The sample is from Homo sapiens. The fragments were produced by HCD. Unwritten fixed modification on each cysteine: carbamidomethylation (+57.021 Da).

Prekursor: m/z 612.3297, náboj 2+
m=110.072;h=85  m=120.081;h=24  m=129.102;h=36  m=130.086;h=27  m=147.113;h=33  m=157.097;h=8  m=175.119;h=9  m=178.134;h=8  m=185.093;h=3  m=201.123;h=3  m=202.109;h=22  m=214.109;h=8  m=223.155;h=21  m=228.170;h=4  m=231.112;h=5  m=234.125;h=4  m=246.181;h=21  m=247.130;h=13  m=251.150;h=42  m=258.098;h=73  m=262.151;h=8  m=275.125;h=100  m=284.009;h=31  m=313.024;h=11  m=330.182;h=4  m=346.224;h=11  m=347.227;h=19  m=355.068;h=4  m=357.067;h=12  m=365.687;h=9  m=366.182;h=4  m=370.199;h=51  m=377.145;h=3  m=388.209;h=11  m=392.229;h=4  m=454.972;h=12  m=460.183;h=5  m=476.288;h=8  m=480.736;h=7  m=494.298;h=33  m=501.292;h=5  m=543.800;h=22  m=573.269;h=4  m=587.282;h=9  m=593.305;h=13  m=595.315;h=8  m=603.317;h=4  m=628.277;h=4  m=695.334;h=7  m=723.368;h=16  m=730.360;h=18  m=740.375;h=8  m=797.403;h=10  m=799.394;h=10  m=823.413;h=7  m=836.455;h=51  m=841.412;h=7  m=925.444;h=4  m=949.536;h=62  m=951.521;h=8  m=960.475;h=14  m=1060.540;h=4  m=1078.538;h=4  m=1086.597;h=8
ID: HHLINDFTVK (almost certain)
Precursor error: -0.8 ppm; Intensity explained: 68%; Source protein: C-terminal-binding protein 1 (CTBP1, Q13363); Precursor neutral mass: 1222.645 Da
Fragment assignments: 110.072 (Imm-H), 120.081 (Imm-F), 129.102 (y1-H2O+), 130.086 (y1-NH3+), 147.113 (y1+), 201.123 (internal-TV), 223.155 (internal-HL-CO), 228.170 (y2-H2O+), 246.181 (y2+), 247.130 (a2+), 251.150 (internal-HL), 275.125 (b2+), 347.227 (y3+), 365.687 (b6++), 370.199 (b3-H2O+), 377.145 (internal-NDF), 388.209 (b3+), 476.288 (y4-H2O+), 480.736 (b8-H2O++), 494.298 (y4+), 501.292 (b4+), 543.800 (y9++), 723.368 (y6+), 730.360 (b6+), 836.455 (y7+), 949.536 (y8+), 960.475 (b8-H2O+), 1086.597 (y9+)